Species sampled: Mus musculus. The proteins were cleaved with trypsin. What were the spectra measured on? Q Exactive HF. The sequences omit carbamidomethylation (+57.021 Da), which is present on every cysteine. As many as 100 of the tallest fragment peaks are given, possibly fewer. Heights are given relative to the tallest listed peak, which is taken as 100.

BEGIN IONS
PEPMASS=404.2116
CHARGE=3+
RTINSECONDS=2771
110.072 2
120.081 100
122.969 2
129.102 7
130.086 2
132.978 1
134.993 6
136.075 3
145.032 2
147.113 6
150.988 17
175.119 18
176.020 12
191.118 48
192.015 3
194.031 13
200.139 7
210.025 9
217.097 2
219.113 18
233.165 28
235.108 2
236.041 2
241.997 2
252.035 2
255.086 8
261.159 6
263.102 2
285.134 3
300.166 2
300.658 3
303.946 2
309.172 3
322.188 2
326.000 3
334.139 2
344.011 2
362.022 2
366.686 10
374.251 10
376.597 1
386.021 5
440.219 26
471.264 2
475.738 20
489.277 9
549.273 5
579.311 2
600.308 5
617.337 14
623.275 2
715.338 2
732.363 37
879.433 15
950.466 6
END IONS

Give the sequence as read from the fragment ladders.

A precursor at m/z 404.2116 with charge 3+ means a neutral mass of 1209.613 Da.

y ladder, read from the C-terminal end, beginning with water plus a proton (19.018):
y1 175.119: +156.101 = R
y3 374.251: +199.132 = a gap that fits A + K (order open)
y4 489.277: +115.026 = D
y5 617.337: +128.060 = Q
y6 732.363: +115.026 = D
y7 879.433: +147.070 = F
y8 950.466: +71.033 = A
End of the y ladder to MH+: 260.15 = a gap that fits F + L/I (order open)

Partial sequence: {260.15}AFDQD{199.132}R.

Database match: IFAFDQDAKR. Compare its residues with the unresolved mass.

- IF: calculated 260.152, observed 260.15
- AK: calculated 199.132, observed 199.132
Total: 1209.614 Da calculated, 1209.613 Da from the precursor.

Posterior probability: 99%
Fragment matches: imm. F = 120.081, y1 = 175.119, internal-FA-CO = 191.118, internal-AK = 200.139, internal-FA = 219.113, a2 = 233.165, internal-FD-CO = 235.108, b2 = 261.159, internal-FD = 263.102, y5-H2O(2+) = 300.166, y5-NH3(2+) = 300.658, y5(2+) = 309.172, internal-AFD = 334.139, y6(2+) = 366.686, y3 = 374.251, y7(2+) = 440.219, y4-H2O = 471.264, y8(2+) = 475.738, y4 = 489.277, y9(2+) = 549.273, y5-NH3 = 600.308, y5 = 617.337, y6-NH3 = 715.338, y6 = 732.363, y7 = 879.433, y8 = 950.466